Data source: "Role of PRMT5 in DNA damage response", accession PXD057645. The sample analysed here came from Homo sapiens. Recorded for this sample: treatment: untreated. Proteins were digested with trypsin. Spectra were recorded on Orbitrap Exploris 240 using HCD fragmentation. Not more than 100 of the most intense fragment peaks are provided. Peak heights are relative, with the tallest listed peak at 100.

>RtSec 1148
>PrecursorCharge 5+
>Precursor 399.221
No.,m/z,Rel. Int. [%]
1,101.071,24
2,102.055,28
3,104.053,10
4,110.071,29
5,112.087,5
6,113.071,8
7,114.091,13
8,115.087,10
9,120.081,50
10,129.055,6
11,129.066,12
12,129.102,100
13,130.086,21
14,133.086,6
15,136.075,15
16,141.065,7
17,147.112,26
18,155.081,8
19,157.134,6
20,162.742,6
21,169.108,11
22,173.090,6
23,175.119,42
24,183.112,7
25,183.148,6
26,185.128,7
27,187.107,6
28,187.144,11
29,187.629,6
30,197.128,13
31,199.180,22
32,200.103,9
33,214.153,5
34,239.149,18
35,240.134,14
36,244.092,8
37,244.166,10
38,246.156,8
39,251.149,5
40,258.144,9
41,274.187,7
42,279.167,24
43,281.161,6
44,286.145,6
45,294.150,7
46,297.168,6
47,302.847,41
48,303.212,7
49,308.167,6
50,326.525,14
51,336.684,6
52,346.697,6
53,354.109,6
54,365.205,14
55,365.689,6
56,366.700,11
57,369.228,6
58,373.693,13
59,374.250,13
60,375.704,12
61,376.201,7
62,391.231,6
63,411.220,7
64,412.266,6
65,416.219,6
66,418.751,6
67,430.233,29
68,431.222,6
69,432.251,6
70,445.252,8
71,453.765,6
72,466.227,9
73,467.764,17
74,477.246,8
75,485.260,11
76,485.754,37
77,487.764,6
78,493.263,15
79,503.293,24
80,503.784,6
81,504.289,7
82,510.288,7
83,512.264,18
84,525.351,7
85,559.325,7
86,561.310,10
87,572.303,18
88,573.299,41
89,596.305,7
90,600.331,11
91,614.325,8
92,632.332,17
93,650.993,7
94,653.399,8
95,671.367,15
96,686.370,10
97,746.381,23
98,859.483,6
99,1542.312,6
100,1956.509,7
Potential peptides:
1. RAHQKELAAQLNEEAKR	very strong
Formula: C83H142N30O27; Theoretical neutral mass: 1991.0661 Da; Matched intensity: 31%; Protein's organism: Homo sapiens; Neutral mass: 1991.069 Da; Order not fixed by the main ion series: R1-H3, A9-Q10
Peak annotations: 175.12 [y1 +R] | 303.21 [y2 +K] | 374.25 [y3 +A] | 187.63 [y3 2+] | 503.29 [y4 +E] | 632.33 [y5 +E] | 746.38 [y6 +N] | 373.69 [y6 2+] | 430.23 [y7 2+ +L] | 686.37 [y12 2+] | 365.21 [b3 +RAH] | 493.26 [b4 +Q] | 375.70 [b6 2+ +KE] | 432.25 [b7 2+ +L] | 467.76 [b8 2+ +A] | 614.33 [y5-H2O] | 485.26 [y8-H2O 2+] | 485.75 [y8-NH3 2+] | 366.70 [b6-H2O 2+] | 101.07 [imm(Q)] | 102.06 [imm(E)] | 110.07 [imm(H)] | 112.09 [imm(R-NH3)]